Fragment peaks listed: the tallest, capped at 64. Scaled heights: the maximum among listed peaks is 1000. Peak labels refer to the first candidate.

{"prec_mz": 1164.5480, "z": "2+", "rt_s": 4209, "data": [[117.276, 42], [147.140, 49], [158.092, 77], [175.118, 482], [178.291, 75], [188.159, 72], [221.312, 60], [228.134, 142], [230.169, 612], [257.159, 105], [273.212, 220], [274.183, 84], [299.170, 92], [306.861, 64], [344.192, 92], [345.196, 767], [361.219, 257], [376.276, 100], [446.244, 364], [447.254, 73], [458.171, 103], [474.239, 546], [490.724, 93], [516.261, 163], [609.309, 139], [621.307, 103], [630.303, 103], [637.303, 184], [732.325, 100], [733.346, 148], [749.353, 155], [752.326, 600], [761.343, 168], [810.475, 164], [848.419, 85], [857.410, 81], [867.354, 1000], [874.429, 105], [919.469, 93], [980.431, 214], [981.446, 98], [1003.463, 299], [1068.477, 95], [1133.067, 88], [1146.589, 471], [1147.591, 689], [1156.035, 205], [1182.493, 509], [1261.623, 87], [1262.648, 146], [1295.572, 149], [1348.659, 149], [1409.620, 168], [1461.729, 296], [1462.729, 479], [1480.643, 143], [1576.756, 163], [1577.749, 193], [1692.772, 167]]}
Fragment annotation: y(1) +R (175.118), y(2) +V (274.183), y(3) +S (361.219), y(5) +ME (621.307), y(6) +Q (749.353), y(7) +V (848.419), y(8) +A (919.469), y(10) +LN (1146.589), y(11) +D (1261.623), y(12) +S (1348.659), y(13) +L (1461.729), y(14) +D (1576.756), b(1) +(+229.16)-D (345.196), b(2) +E (474.239), b(3) +Y (637.303), b(4) +D (752.326), b(5) +D (867.354), b(6) +L (980.431), b(8) +SD (1182.493), b(9) +L (1295.572), b(10) +N (1409.620), b(11) +A (1480.643), y(1)-17 (158.092), y(2)-17 (257.159), y(3)-17 (344.192), y(6)-17 (732.325), a(2) (446.244), a(3) (609.309), p-17(2+) (1156.035), internal LN (228.134), internal LNA (299.170), tag ion (230.169), y(13) 13C (1462.729), y(14) 13C (1577.749)
Likeliest peptide: (+229.16)-DEYDDLSDLNAVQMESVR
How sure: secure, 99%
Mods: a TMT 6/10/11-plex tag on the N-terminus; Elemental formula: C94[13C]4H155N24[15N]O38S; Explained intensity: 73%; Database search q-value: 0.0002; Residues whose order the peaks leave open: M14-E15

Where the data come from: Species listed for the study: Homo sapiens and Mus musculus. The sample: method: TMT isobaric labelling, high pH reversed-phase fractionation, nanoLC-MS/MS DDA; fraction: fraction 3. The digestion used trypsin. Fragmented by HCD.